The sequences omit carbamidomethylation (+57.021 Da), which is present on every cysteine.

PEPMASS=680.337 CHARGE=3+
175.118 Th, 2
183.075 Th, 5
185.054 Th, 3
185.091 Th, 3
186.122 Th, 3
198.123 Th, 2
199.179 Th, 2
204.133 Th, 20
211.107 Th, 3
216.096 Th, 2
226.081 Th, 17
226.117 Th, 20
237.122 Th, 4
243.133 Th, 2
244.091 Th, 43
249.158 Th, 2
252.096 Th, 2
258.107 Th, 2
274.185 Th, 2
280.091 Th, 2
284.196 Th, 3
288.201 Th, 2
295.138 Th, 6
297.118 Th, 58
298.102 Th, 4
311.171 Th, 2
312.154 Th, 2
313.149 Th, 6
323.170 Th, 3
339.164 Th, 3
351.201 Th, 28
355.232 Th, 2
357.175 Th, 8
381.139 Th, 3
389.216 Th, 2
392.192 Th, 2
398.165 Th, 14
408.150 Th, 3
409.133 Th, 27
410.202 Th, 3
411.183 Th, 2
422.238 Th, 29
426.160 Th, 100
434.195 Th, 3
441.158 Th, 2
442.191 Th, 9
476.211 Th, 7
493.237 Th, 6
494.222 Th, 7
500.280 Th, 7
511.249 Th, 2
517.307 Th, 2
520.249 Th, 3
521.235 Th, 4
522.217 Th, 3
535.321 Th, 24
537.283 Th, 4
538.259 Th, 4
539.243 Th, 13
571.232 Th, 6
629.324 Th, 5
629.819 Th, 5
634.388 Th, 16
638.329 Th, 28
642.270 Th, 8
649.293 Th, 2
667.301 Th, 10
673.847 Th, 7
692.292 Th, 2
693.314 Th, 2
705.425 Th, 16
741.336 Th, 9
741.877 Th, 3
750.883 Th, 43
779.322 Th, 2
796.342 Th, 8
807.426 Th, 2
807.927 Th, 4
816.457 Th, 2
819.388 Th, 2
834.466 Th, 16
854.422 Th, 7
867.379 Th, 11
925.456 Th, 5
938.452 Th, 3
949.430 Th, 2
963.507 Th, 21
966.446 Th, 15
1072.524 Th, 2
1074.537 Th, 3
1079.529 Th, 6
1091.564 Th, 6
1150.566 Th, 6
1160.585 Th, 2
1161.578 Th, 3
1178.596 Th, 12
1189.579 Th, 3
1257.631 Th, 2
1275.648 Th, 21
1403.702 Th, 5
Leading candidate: (pyro)-QANELPGAPSQEEAVIAFGK (confidence 0.99)
Molecular formula: C90H139N23O31
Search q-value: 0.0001
Stretches of unproven order: Q1-A2, G19-K20
Assigned peaks: b4 426.160, b3 297.118, y15 2+ 750.883, NE internal 244.091, y4 422.238, y12 2+ 638.329, y3 351.201, b4-NH3 409.133, y5 535.321, y12 1275.648, y9 963.507, PGA internal 226.117, y2 204.133, NE-H2O internal 226.081, y8 834.466, y6 634.388, y7 705.425, a4 398.165, b5 539.243, y11 1178.596, PSQE internal 442.191, PSQEEA internal 642.270, NEL internal 357.175, y13 2+ 673.847, PSQ internal 313.149, PSQEE internal 571.232, y10 1091.564, PSQ-H2O internal 295.138, y14 1403.702, y12-NH3 2+ 629.819, y12-H2O 2+ 629.324, b2 183.075, b5-H2O 521.235, y10-H2O 2+ 537.283, PGAPSQ internal 538.259, y16 2+ isotope 807.927, b5-NH3 522.217, PGAP internal 323.170, y15-H2O 2+ 741.877, b4-H2O 408.150, PGAPS internal 410.202, NEL-H2O internal 339.164, y2-H2O 186.122, y10-NH3 1074.537, y11-NH3 1161.578, AVI internal 284.196, PS internal 185.091, SQ internal 216.096, y11-H2O 1160.585, b3-NH3 280.091, y12-H2O 1257.631, AVIA internal 355.232, QE internal 258.107, IAFG internal 389.216, y16 2+ 807.426, a5 511.249, EL internal 243.133, y8-H2O 816.457, b7 693.314

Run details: The digesting enzyme was trypsin. Instrument: Orbitrap Fusion Lumos; fragmentation: HCD.